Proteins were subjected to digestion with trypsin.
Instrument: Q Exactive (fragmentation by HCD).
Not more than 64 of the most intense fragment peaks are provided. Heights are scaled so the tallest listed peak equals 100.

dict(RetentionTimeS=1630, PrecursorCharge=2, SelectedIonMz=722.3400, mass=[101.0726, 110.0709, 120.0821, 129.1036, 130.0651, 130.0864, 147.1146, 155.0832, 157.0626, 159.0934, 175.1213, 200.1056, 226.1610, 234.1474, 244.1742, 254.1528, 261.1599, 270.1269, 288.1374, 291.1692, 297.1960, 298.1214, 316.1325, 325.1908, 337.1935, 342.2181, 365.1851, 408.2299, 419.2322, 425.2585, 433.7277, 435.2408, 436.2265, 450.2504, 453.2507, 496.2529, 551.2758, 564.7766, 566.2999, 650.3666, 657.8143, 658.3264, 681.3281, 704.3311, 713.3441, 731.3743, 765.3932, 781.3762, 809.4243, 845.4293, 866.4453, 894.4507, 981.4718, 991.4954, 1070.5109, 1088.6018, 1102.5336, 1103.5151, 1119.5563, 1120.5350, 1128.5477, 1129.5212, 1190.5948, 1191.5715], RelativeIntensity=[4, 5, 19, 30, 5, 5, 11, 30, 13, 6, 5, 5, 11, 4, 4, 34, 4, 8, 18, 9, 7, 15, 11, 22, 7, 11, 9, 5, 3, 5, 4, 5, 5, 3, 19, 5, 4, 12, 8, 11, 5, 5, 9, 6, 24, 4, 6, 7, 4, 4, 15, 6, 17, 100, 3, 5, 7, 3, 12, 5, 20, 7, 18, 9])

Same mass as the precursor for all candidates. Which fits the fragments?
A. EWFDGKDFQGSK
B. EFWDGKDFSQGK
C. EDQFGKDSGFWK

A - EWFDGKDFQGSK. Matched b and y ions: 14 for A, 9 for B and 2 for C.

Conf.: very strong
Annotated peaks: {"Imm-Q": 101.0726, "Imm-F": 120.0821, "y1-H2O": 129.1036, "y1-NH3": 130.0864, "y1": 147.1146, "Imm-W": 159.0934, "y2": 234.1474, "a2": 288.1374, "y3": 291.1692, "b2-H2O": 298.1214, "b2": 316.1325, "y4": 419.2322, "y8²⁺": 433.7277, "y10²⁺": 564.7766, "y5": 566.2999, "y11²⁺": 657.8143, "y6": 681.3281, "y7": 809.4243, "y8": 866.4453, "y9": 981.4718, "y10": 1128.5477}